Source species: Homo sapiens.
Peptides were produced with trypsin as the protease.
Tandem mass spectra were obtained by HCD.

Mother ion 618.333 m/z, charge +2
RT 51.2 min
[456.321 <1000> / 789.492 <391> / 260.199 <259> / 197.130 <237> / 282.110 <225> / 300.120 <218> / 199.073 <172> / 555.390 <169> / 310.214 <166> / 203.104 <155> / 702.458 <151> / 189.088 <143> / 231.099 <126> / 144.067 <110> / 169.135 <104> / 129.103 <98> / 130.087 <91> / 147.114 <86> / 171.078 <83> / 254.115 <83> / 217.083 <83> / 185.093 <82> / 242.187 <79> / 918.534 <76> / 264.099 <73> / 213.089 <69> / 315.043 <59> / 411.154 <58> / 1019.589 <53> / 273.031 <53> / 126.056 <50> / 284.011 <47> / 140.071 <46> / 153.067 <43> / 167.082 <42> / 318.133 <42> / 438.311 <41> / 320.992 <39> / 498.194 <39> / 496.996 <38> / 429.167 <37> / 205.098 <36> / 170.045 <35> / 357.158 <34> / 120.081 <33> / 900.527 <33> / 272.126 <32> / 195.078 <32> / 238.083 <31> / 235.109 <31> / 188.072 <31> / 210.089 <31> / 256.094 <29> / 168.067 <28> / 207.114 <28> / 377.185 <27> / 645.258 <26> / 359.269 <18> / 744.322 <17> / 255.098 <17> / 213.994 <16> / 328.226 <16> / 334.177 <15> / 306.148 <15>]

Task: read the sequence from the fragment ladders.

Precursor (2+) at m/z 618.333: neutral mass 1234.651 Da.

The y-ion series, read from the C-terminus, with a start of 19.018 (water plus a proton):
y1 147.114: +128.096 = K
y2 260.199: +113.085 = L/I
y3 359.269: +99.070 = V
y4 456.321: +97.052 = P
y5 555.390: +99.069 = V
y6 702.458: +147.068 = F
y7 789.492: +87.034 = S
y8 918.534: +129.042 = E
y9 1019.589: +101.055 = T
Subtracting the last y ion from MH+: 216.07 = possibly D + T, or E + S

b series, read from the N-terminus, starting from a proton (1.007):
b2 217.083: +216.076 = possibly D + T, or E + S
b3 318.133: +101.050 = T

So far the sequence reads (216.076 Da)TESFVPVLK, with masses in place of the unread parts. I and L are not distinguished.

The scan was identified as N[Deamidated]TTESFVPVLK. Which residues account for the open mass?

Gap 216.076 -> N[Deamidated]T (216.075)
Calculated mass 1234.645 Da; observed 1234.651 Da.

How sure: confident, 99%
What each peak is:
ion	m/z
F immonium	120.081
y1-H2O+	129.103
y1-NH3+	130.087
y1+	147.114
VP-CO internal	169.135
TT-H2O internal	185.093
a2+	189.088
VP internal	197.130
b2-H2O+	199.073
TT internal	203.104
SF-CO internal	207.114
TE-H2O internal	213.089
b2+	217.083
TE internal	231.099
SF internal	235.109
y2-H2O+	242.187
y2+	260.199
b3-H2O+	300.120
PVL internal	310.214
b3+	318.133
SFV internal	334.177
y3+	359.269
b4-H2O+	429.167
y4-H2O+	438.311
y4+	456.321
y5+	555.390
y6+	702.458
y7+	789.492
y8-H2O+	900.527
y8+	918.534
y9+	1019.589